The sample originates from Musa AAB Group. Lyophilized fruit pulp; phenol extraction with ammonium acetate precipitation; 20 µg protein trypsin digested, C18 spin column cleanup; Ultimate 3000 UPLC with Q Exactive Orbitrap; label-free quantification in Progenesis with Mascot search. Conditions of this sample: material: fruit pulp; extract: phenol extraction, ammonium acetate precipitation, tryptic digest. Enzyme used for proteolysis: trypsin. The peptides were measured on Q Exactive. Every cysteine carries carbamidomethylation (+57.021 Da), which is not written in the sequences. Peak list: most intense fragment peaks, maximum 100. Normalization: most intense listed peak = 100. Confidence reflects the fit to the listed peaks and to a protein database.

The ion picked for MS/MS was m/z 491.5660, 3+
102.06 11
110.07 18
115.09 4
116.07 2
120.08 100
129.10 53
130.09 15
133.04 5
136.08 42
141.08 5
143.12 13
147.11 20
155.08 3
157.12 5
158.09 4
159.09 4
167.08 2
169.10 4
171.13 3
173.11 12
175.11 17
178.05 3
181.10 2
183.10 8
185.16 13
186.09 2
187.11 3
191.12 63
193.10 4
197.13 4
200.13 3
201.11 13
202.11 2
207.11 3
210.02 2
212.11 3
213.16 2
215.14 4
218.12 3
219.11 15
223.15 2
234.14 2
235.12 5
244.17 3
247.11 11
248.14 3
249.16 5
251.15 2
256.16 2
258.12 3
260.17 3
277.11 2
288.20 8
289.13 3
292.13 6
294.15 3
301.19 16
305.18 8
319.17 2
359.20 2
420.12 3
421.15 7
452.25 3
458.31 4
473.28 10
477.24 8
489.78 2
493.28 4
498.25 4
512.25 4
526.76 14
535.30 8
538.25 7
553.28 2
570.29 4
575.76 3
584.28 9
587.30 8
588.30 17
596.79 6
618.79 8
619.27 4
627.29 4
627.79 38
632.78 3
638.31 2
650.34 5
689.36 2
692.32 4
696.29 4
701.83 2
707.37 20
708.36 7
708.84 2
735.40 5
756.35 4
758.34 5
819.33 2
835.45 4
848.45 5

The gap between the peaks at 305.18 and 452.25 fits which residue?
With a residue mass of 147.07, phenylalanine (F) matches the gap of 147.07.

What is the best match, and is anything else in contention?
AFSN[Deamidated]GCKGPTFGTK (high)

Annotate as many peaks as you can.
147.11  y1
305.18  y3
452.25  y4
707.37  y7
498.25  y9++
526.76  y10++
584.28  y11++
627.79  y12++
219.11  b2
130.09  y1-NH3
116.07  y2-NH3++
218.12  y4-NH3++
689.36  y7-H2O
618.79  y12-H2O++
619.27  y12-NH3++
692.32  y13-H2O++
191.12  a2
289.13  CK internal
420.12  SN[Deamidated]GC internal
120.08  Imm-F
133.04  Imm-C(cam)

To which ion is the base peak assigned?
The signal at m/z 120.08 is annotated Imm-F: the immonium ion of phenylalanine.

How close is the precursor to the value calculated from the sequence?
Against the calculated m/z of 491.5661, the error is -0.3 ppm.

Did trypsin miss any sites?
The enzyme failed to cut after K7, giving a count of 1.